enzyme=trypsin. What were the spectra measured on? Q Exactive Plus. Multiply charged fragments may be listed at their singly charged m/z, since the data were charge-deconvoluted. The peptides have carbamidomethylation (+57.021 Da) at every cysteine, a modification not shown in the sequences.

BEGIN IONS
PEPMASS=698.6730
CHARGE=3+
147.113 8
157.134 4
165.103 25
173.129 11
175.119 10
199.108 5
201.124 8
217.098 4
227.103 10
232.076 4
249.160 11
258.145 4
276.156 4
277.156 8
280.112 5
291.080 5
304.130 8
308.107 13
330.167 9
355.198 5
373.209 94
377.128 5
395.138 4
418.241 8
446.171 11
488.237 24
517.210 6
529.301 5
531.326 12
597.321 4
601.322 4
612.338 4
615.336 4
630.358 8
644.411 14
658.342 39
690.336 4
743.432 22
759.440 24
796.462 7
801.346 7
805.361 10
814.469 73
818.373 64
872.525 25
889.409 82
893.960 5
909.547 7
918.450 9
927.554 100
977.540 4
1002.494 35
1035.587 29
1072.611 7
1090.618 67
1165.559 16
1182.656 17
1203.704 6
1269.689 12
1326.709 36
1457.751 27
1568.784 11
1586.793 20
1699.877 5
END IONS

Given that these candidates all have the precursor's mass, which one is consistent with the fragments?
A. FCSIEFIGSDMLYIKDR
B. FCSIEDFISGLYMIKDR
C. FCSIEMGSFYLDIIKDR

C. A count of matched b and y ions gives 9 for A, 9 for B and 16 for C.

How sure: 0.99
Explained peaks: y11 at 1326.709, y8 at 1035.587, y12 at 1457.751, y7 at 872.525, y6 at 759.440, y13 at 1586.793, y9 at 1182.656, y5 at 644.411, b2 at 308.107, y10 at 1269.689, y4 at 531.326, y13-H2O at 1568.784, y1 at 175.119, internal-SIE at 330.167, y3 at 418.241, b3-H2O at 377.128, a2 at 280.112, y14 at 1699.877, y15++ at 893.960, b3 at 395.138